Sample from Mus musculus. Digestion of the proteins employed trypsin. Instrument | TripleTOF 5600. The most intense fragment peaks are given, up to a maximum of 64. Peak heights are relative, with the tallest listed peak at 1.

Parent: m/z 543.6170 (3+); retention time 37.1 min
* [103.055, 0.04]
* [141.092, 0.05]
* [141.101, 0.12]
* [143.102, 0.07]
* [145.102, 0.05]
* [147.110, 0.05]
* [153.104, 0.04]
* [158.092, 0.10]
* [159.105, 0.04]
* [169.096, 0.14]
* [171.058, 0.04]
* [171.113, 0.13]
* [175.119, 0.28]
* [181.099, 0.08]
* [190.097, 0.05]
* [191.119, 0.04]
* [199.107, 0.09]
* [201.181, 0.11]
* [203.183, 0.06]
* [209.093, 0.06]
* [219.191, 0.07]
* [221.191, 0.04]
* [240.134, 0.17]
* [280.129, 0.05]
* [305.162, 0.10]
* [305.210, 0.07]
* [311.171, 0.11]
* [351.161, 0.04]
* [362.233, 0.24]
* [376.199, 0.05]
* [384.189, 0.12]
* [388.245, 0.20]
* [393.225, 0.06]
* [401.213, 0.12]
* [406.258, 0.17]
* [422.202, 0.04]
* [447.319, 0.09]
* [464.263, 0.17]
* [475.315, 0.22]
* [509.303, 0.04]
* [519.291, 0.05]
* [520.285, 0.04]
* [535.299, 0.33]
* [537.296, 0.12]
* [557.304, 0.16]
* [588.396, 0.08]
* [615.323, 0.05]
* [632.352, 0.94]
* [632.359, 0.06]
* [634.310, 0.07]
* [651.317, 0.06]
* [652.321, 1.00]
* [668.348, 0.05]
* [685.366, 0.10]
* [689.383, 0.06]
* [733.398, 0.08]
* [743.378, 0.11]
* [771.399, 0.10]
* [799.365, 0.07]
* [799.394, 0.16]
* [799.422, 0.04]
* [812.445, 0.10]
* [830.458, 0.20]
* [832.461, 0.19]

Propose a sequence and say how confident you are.
[+304.2054]-TMDFPTPAAAFR
Certainty: 0.99
Runners-up: none

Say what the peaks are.
141.10 = internal PA-CO, 158.09 = y1-NH3, 169.10 = internal PA, 171.11 = internal PT-CO, 175.12 = y1, 181.10 = internal PT-H2O, 199.11 = internal PT, 240.13 = internal PAA, 305.16 = y2-NH3, 305.21 = whole tag, 311.17 = internal PAAA, 376.20 = y3-NH3, 393.23 = y3, 406.26 = b1, 464.26 = y4, 509.30 = a2, 519.29 = b2-H2O, 535.30 = y5, 537.30 = b2, 615.32 = y6-NH3, 632.35 = y6, 634.31 = b3-H2O, 652.32 = b3, 733.40 = y7, 771.40 = a4, 799.39 = b4, 812.45 = y8-H2O, 830.46 = y8

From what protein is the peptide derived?
NFU1 iron-sulfur cluster scaffold homolog, mitochondrial (Nfu1, Q9QZ23), residues 83 to 94.